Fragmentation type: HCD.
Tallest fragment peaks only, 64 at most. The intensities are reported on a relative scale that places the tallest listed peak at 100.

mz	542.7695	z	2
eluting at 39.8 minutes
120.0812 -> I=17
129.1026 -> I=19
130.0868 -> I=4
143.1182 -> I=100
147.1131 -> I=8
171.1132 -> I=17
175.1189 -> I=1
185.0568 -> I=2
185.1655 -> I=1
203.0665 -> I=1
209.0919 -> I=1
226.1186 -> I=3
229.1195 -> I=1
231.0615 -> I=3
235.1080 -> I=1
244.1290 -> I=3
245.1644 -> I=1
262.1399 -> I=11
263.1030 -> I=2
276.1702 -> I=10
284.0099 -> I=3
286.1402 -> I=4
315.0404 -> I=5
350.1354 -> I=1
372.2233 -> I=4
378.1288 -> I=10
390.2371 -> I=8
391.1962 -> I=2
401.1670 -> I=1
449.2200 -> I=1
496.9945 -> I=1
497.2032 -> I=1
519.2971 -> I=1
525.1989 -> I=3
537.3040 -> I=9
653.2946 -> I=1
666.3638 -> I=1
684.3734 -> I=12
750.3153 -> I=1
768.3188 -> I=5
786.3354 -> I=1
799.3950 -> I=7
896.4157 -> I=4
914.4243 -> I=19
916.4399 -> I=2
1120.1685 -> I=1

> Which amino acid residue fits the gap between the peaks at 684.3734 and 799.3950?
The residue mass of aspartate (D) is 115.0269, which matches the gap of 115.0216.

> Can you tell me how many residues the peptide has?
The peptide is 9 residues long.

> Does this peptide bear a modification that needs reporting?
Nope.

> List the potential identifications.
GIDDFFKDK
Reliability: confident, 99%

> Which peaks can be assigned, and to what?
143.1182 is a2, 129.1026 is y1-H2O, 914.4243 is y7, 171.1132 is b2, 120.0812 is immonium F, 684.3734 is y5, 262.1399 is y2, 378.1288 is int(DDF), 276.1702 is int(FK), 537.3040 is y4, 390.2371 is y3, 147.1131 is y1, 799.3950 is y6, 130.0868 is y1-NH3, 896.4157 is y7-H2O, 372.2233 is y3-H2O, 286.1402 is b3, 244.1290 is y2-H2O, 231.0615 is int(DD), 525.1989 is int(DDFF), 263.1030 is int(DF), 391.1962 is y6-H2O^2, 203.0665 is int(DD-CO), 666.3638 is y5-H2O, 229.1195 is int(ID), 519.2971 is y4-H2O, 235.1080 is int(DF-CO), 401.1670 is b4

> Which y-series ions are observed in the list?
y1, y2, y3, y4, y5, y6 and y7.